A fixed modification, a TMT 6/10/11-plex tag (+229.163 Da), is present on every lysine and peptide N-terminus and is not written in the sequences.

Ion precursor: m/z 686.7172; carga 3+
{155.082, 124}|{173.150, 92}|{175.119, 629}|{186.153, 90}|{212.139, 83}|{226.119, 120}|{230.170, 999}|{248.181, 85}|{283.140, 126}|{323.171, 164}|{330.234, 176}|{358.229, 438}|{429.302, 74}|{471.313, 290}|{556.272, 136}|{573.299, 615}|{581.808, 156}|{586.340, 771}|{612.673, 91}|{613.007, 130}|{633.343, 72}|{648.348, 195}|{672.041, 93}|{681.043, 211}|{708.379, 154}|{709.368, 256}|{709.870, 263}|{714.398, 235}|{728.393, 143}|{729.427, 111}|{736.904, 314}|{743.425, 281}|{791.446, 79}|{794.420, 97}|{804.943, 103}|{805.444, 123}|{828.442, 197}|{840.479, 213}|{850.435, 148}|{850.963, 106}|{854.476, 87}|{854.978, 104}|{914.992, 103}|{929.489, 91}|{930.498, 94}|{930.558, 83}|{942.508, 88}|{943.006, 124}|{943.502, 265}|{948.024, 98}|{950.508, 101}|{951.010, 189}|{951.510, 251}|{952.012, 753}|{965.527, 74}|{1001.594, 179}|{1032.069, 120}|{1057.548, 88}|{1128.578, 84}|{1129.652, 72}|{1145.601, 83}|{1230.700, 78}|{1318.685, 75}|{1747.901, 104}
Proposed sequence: QLDQNTQAKPTAER - 99%
Molecular formula: C81[13C]8H150N24[15N]2O29 | Calculated monoisotopic mass: 2057.1271 Da | Intensity explained: 57% | Backbone bonds with an ion: 10 of 13 | Protein match: Transcription factor BTF3 (uncNacbeta, Q9VPR2) | Location: 334-347 | Taxon: Drosophila melanogaster | Neutral mass: 2057.130 Da | Residues the ladder does not order: P10-E13
Annotation: y1 at 175.119, whole tag at 230.170, a1 at 330.234, b1 at 358.229, int(AK) at 429.302, b2 at 471.313, y5-NH3 at 556.272, y5 at 573.299, b3 at 586.340, prec-NH3+++ at 681.043, b4 at 714.398, y11-NH3++ at 728.393, y11++ at 736.904, b9++ at 743.425, y12++ at 794.420, b5 at 828.442, y13++ at 850.963, b6 at 929.489, b6 isotope at 930.498, y6 at 930.558, b13++ at 942.508, b13++ isotope at 943.006, b13++ 2nd isotope at 943.502, y7 at 1001.594, b7 at 1057.548, b8 at 1128.578, y8 at 1129.652, y9 at 1230.700

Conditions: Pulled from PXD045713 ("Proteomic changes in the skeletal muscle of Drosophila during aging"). Organism of origin: Drosophila melanogaster. Experimental condition: run type: fraction series; strain: w1118; material: thorax (skeletal muscle), male; mixed conditions: age 1 week and 8 weeks; fraction: 13. Digested with trypsin. Tandem mass spectra were obtained on Orbitrap Fusion by means of HCD fragmentation.